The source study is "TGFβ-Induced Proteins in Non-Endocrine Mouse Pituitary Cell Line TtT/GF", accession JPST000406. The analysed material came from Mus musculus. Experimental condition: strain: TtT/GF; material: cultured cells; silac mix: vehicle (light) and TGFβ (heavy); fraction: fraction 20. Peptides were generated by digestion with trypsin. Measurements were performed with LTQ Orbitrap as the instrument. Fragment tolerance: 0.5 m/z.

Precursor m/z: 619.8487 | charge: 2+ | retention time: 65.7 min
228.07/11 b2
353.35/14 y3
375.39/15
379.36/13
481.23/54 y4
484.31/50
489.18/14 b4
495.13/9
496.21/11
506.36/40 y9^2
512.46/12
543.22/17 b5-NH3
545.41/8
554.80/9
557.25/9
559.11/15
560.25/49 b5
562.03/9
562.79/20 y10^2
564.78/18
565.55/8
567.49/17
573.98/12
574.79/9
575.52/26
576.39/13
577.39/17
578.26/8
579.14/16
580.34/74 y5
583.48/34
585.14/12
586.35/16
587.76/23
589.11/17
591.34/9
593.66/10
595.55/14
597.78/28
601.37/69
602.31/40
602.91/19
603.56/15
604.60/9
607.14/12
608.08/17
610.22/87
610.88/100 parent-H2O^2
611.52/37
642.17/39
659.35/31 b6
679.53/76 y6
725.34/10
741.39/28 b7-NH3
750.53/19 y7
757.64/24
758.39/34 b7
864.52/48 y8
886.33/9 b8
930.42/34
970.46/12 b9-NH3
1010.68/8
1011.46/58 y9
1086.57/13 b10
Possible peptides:
* NLM[Oxidation]NAVVQTVK[Label:13C(6)] (confidence 0.99)
Mods: oxidation on M3 and a heavy SILAC label on K11
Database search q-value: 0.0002
Order not fixed by the main ion series: T9-V10